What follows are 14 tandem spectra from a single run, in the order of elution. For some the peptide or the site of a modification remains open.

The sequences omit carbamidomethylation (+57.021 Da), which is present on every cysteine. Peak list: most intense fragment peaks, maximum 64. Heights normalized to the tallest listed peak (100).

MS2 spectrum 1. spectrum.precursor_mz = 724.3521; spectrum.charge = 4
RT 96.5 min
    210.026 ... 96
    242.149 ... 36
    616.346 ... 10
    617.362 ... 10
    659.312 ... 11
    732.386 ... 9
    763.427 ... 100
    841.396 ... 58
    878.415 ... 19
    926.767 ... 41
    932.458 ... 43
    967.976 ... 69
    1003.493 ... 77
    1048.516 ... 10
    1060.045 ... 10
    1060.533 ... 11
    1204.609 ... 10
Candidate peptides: {"LGAQDCQLAAGSKVHDCYGKDVITER at M+3": "strong"}
Modifications: only the fixed ones; Formula: C120H195N37O42S2; Backbone bonds with an ion: 9 of 25; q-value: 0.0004; Order taken from the database: G2-A3, D5-Q7, G11-K20, V22-R26
Marked peaks: y5 617.362; y6 732.386; y16 2+ 932.458; y17 2+ 967.976; y18 2+ 1003.493; y19 2+ 1060.045; y22 3+ 841.396; y25 3+ 926.767; b3 242.149

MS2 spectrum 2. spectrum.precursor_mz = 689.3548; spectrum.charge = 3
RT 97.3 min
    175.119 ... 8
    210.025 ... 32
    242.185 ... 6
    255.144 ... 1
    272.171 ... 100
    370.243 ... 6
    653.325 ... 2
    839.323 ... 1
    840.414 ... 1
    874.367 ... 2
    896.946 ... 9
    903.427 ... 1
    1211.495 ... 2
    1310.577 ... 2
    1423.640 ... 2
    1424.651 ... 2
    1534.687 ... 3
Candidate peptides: {"LKQLVDEKHVEGWDDPR at M+2": "weak", "LKQLVDEKHVDAWDDPR at M+2": "weak"}
More than one sequence is compatible with the scan.
Marked peaks (top candidate): y1 175.119; y2 272.171; y7 874.367; b2 242.185; b3 370.243; b15 2+ 896.946; y2-NH3 255.144; y15-NH3 2+ 903.427

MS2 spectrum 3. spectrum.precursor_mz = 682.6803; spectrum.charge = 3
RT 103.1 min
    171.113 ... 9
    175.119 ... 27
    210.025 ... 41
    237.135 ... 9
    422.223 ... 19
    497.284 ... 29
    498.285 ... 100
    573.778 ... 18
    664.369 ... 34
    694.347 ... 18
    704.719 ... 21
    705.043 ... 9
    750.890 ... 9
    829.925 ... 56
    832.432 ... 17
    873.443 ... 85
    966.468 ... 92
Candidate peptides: {"LGESGTLQIGVRDEGASAER at M+1": "strong"}
Modifications: none; Formula: C83H141N27O33; Backbone bonds with an ion: 8 of 19; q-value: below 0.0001; Order taken from the database: G5-T6, Q8-I9, G10-E19
Marked peaks: y1 175.119; y11 2+ 573.778; y13 2+ 694.347; y14 2+ 750.890; y16 2+ 829.925; y17 2+ 873.443; y19 2+ 966.468; b2 171.113

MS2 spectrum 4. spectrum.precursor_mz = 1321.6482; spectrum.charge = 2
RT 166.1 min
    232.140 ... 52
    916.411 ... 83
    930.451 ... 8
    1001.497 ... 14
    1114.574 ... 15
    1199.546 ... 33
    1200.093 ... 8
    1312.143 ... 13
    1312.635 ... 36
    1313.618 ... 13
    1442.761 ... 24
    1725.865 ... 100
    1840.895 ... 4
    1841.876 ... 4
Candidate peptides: {"KN(+0.98)GTVNWDPADQTVLANEQVIDGR at M+1": "moderate", "KNGTVN(+0.98)WDPADQTVLANEQVIDGR at M+1": "very weak"}
Marked peaks (top candidate): y2 232.140; y8 930.451; y9 1001.497; y10 1114.574; y13 1442.761; y16 1725.865; y17 1840.895; b8 916.411; p-H2O 2+ 1312.143; p-NH3 2+ 1312.635

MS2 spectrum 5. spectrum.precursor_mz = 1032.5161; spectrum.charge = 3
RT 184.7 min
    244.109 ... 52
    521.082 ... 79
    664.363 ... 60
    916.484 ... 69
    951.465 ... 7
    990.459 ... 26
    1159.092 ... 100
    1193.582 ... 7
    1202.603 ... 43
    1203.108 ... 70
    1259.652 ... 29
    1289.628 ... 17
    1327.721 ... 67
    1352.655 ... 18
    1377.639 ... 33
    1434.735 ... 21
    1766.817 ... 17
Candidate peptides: {"GWFDALSPGEHAQAAVEPGDNKLSAADLVK at M+2": "weak"}
Marked peaks: y13 1327.721; y13 2+ 664.363; y23 2+ 1159.092; y24 2+ 1202.603; b2 244.109; b17 1766.817; y24 2+ isotope 1203.108

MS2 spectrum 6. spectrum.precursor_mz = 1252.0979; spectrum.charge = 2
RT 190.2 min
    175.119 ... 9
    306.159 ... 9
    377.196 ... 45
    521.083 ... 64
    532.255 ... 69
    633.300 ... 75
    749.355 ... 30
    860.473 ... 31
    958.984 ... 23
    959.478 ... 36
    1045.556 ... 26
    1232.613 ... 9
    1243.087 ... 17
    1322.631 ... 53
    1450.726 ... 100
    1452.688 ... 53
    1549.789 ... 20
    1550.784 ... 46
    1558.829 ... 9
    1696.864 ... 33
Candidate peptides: {"VAGNEDGYFVGGTLFDKVTPEMR at M+1": "moderate", "VAGN(+0.98)EDGYFVGGTLFDKVTPEMR": "very weak"}
Deamidation and a 13C precursor both add about 1 Da.
Marked peaks (top candidate): y1 175.119; y2 306.159; y4 532.255; y5 633.300; y7 860.473; y13 1450.726; y14 1549.789; y15 1696.864; y17 2+ 958.984; p-NH3 2+ 1243.087; y17 2+ isotope 959.478; y14 isotope 1550.784

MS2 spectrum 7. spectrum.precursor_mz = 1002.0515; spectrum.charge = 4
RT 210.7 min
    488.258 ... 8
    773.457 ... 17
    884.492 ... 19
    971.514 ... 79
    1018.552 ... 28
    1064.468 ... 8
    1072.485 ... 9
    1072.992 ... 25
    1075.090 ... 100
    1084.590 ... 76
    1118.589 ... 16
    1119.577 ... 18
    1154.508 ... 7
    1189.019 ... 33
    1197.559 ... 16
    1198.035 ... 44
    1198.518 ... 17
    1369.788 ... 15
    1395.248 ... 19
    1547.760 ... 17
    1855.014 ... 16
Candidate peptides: {"RPASGKGAEIVNLTGGLATNQIPTTSVATLISDNPAQLVK at M+2": "weak"}
Marked peaks: y8 884.492; y9 971.514; y10 1084.590; y13 1369.788; y18 1855.014; b21 2+ 1018.552; b22 2+ 1075.090; b29-NH3 2+ 1395.248

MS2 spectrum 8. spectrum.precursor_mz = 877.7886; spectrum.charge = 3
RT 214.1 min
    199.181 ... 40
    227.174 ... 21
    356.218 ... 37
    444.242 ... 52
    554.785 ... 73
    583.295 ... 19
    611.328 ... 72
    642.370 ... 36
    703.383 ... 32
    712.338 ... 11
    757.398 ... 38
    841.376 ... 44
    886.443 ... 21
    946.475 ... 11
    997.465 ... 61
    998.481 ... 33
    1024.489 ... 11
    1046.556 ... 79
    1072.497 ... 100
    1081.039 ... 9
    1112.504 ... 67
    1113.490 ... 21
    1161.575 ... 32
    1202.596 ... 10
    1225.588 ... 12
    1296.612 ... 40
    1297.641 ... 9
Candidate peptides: {"LDEKVIHSADLIALDGVEEGGFFR at M+1": "strong"}
Modifications: none; Formula: C118H184N30O38; Backbone bonds with an ion: 9 of 23; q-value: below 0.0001; Order taken from the database: L1-D10, G16-V17, G20-R24
Marked peaks: y5 583.295; y6 712.338; y7 841.376; y9 997.465; y10 1112.504; y11 1225.588; y12 1296.612; b10 2+ 554.785; b11 2+ 611.328; b13 2+ 703.383; internal LI-CO 199.181; internal LI 227.174

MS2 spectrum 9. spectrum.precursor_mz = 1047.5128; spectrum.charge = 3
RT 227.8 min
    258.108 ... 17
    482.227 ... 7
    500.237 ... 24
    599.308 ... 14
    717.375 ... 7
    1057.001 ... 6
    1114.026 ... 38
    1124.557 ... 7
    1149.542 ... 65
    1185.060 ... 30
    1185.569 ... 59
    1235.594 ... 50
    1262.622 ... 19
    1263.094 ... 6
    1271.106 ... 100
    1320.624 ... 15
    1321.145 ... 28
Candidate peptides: {"EIEQVATAANEMSATALDVAHNASQAAQAAR at M+1": "strong"}
Modifications: none; Formula: C128H211N41O49S; Backbone bonds with an ion: 8 of 30; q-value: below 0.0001; Order taken from the database: E1-Q4, E11-A20, H21-R31
Marked peaks: y11 1124.557; y21 2+ 1057.001; y22 2+ 1114.026; y23 2+ 1149.542; y24 2+ 1185.060; y25 2+ 1235.594; y26 2+ 1271.106; y27 2+ 1320.624; b4 500.237; b5 599.308; b4-H2O 482.227; internal EQ 258.108; y24 2+ isotope 1185.569

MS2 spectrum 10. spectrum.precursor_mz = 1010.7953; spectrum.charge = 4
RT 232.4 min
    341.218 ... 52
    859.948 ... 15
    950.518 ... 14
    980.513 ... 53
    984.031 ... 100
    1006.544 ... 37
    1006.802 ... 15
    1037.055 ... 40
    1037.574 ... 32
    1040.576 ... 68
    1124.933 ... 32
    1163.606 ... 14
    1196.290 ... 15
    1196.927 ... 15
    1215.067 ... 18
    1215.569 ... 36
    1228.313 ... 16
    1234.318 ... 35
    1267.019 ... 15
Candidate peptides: {"LQVIVDHALKGEHYDQLIAADNAAGNQVVRDAIAALVK at M+1": "weak"}
Marked peaks: y20 2+ 984.031; y21 2+ 1040.576; b3 341.218; b15 2+ 859.948; b17 2+ 980.513; b18 2+ 1037.055

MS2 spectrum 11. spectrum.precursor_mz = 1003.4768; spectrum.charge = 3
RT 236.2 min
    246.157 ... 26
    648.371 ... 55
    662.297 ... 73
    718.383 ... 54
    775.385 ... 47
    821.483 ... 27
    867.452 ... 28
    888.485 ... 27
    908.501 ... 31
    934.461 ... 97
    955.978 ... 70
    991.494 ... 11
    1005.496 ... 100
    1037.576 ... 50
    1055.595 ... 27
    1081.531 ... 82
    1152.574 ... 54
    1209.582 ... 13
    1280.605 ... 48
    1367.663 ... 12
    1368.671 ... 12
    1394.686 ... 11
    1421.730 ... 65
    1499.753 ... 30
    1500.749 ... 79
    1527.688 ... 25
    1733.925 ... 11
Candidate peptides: {"AWAENNQLADLAALCSQFASQ(+0.98)SQSGIAR": "strong"}
Modifications: deamidation on Q21; Formula: C127H198N38O45S; Backbone bonds with an ion: 9 of 27; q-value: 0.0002; Order taken from the database: A1-A13, S20-Q21, S22-I26, A27-R28
Marked peaks: y2 246.157; y7 718.383; y9 934.461; y10 1005.496; y11 1152.574; y12 1280.605; y13 1367.663; y14 1527.688; b13 1368.671

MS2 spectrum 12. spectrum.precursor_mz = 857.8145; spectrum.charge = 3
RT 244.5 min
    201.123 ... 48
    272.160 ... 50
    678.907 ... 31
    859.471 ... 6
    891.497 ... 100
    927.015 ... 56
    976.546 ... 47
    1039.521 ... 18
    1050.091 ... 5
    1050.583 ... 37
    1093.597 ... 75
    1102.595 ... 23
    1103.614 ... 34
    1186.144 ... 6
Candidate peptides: {"SLAISFVAPAAADVPIRFEVEVLR at M+1": "strong"}
Modifications: none; Formula: C119H192N30O33; Backbone bonds with an ion: 8 of 23; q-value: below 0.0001; Order taken from the database: S1-L2, A8-D13, V14-R17, F18-R24
Marked peaks: y7 891.497; y11 2+ 678.907; y17 2+ 927.015; y18 2+ 976.546; y19 2+ 1050.091; y20 2+ 1093.597; b2 201.123; b3 272.160; y19 2+ isotope 1050.583

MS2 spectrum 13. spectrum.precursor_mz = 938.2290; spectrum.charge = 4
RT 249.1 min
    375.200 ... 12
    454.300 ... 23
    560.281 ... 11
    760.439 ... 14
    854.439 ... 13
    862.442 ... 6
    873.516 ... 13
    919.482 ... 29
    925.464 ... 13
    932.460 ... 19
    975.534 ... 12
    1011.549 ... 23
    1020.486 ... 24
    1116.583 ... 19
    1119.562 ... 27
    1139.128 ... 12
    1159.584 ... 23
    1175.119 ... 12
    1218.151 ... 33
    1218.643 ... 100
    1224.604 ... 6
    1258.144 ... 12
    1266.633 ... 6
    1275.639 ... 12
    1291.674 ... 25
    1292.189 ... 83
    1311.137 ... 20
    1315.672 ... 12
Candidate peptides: {"RMQIEFSQVVQ(+0.98)GETDRLGLEMTAQQIYSLLHK": "weak", "RMQIEFSQVVQGETDRLGLEMTAQQ(+0.98)IYSLLHK": "very weak", "RMQIEFSQVVQGETDRLGLEMTAQ(+0.98)QIYSLLHK": "very weak", "RMQIEFSQVVQGETDRLGLEMTAQQIYSLLHK at M+1": "very weak"}
Marked peaks (top candidate): y6 760.439; y7 873.516; y22 2+ 1266.633; b8 1020.486; b9 1119.562; b9 2+ 560.281; b10 1218.643; b20 2+ 1159.584; b22 2+ 1275.639; b23 2+ 1311.137; y22-NH3 2+ 1258.144

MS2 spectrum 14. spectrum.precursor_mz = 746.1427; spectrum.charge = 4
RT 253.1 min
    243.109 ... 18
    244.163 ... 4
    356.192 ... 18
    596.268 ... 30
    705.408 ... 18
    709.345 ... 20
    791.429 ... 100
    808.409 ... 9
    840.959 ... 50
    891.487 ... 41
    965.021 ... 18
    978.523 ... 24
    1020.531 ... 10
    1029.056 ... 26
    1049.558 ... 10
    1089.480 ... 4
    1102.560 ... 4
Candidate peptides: {"LNM(+15.99)GSQYLGAFTVGDQLLWGAAEPLRR at M+2": "weak", "LNM(+15.99)GSQYIGAFTVGDQLLWGAAEPLRR at M+2": "very weak"}
These differ only by I and L, which have the same mass.
Marked peaks (top candidate): y12 2+ 705.408; y14 2+ 791.429; y15 2+ 840.959; y16 2+ 891.487; y17 2+ 965.021; y19 2+ 1029.056; y19-NH3 2+ 1020.531

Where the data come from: Taxonomy: Pseudomonas putida KT2440. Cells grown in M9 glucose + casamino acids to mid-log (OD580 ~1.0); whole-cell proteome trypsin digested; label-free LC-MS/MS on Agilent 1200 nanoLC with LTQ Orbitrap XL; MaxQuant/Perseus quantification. Protein cleavage by trypsin. Tandem mass spectra were obtained on LTQ Orbitrap XL.